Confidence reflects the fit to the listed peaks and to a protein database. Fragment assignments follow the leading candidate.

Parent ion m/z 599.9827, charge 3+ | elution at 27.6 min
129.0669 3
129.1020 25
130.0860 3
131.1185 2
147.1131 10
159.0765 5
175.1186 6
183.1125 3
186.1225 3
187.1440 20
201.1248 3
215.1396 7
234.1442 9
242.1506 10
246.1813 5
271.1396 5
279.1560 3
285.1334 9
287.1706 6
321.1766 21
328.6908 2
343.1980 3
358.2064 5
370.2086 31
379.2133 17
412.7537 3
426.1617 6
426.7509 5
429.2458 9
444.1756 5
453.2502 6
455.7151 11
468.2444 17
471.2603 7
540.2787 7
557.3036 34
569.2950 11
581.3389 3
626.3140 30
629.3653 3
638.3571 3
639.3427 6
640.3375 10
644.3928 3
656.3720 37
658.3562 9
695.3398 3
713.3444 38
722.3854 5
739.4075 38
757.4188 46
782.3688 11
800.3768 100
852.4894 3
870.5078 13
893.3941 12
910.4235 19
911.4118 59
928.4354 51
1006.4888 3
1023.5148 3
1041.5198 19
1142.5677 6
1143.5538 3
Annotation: 129.1020 y1-H2O+ | 130.0860 y1-NH3+ | 147.1131 y1+ | 159.0765 b2+ | 183.1125 int. VT-H2O | 186.1225 int. GK | 187.1440 int. TI-CO | 201.1248 int. VT | 215.1396 int. TI | 234.1442 y2+ | 242.1506 int. IQ | 271.1396 int. AAQ | 279.1560 b6++ | 287.1706 b3+ | 321.1766 y3+ | 328.6908 b7++ | 343.1980 int. TIQ | 358.2064 b4+ | 370.2086 b8-H2O++ | 379.2133 b8++ | 426.7509 b9-H2O++ | 429.2458 b5+ | 455.7151 y9-H2O++ | 468.2444 y4+ | 540.2787 b6-NH3+ | 557.3036 b6+ | 569.2950 y5+ | 626.3140 y6+ | 638.3571 b7-H2O+ | 639.3427 b7-NH3+ | 656.3720 b7+ | 695.3398 y7-H2O+ | 713.3444 y7+ | 739.4075 b8-H2O+ | 757.4188 b8+ | 782.3688 y8-H2O+ | 800.3768 y8+ | 852.4894 b9-H2O+ | 870.5078 b9+ | 910.4235 y9-H2O+ | 911.4118 y9-NH3+ | 928.4354 y9+ | 1023.5148 y10-H2O+ | 1041.5198 y10+ | 1142.5677 y11+
Best hit: TGKAAQVTIQSSGTFSSK
Match confidence: 0.99
Lower-ranked matches: none found
Elemental formula: C76H128N22O28 | Calculated mass: 1796.9268 Da | Matched intensity: 88% | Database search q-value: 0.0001 | From protein: Alpha-2-macroglobulin (A2M, P01023) | Residues: 1272-1289 | Protein's organism: Homo sapiens

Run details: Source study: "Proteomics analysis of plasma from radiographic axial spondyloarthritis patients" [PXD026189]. Organism(s): Homo sapiens. Experimental condition: material: depleted plasma; time: baseline; treatment: none (pre-treatment); clinical group: axial spondyloarthritis, non-responder. The peptides come from proteins digested with trypsin. The instrument was Q Exactive HF.